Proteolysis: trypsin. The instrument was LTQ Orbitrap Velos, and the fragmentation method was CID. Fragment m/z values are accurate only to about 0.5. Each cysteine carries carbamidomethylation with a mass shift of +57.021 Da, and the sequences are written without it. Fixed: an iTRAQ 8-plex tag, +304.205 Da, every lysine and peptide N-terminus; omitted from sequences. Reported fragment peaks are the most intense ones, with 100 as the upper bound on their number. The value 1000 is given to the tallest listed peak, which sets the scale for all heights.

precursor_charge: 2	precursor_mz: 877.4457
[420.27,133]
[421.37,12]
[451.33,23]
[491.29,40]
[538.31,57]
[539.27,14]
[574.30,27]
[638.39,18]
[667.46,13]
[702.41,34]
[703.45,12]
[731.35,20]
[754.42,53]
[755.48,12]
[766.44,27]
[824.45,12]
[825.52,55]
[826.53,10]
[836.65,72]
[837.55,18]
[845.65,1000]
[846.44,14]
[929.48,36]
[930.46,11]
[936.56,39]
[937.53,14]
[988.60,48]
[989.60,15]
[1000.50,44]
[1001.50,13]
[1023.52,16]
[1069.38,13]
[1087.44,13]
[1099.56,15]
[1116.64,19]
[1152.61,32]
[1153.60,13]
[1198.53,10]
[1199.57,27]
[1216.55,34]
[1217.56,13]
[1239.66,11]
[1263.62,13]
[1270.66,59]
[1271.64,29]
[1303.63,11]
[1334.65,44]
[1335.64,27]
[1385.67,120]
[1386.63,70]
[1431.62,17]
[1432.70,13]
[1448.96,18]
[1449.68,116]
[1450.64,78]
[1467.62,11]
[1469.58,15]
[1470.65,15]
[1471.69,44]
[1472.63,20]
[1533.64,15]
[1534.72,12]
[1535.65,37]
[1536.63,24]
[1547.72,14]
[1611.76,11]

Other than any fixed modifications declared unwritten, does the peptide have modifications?
Yes, the peptide is modified: oxidation on M3.

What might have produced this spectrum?
- DAM(ox)QYASESK, 99%

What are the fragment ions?
- b1, 420.27
- b1 iso1, 421.37
- y1, 451.33
- b2, 491.29
- y2, 538.31
- y2 iso1, 539.27
- y3, 667.46
- y4, 754.42
- y4 iso1, 755.48
- b4, 766.44
- y5, 825.52
- y5 iso1, 826.53
- b5, 929.48
- b5 iso1, 930.46
- y6, 988.60
- y6 iso1, 989.60
- b6, 1000.50
- b6 iso1, 1001.50
- b8-17, 1199.57
- b8, 1216.55
- b8 iso1, 1217.56
- b9, 1303.63
- y9, 1334.65
- y9 iso1, 1335.64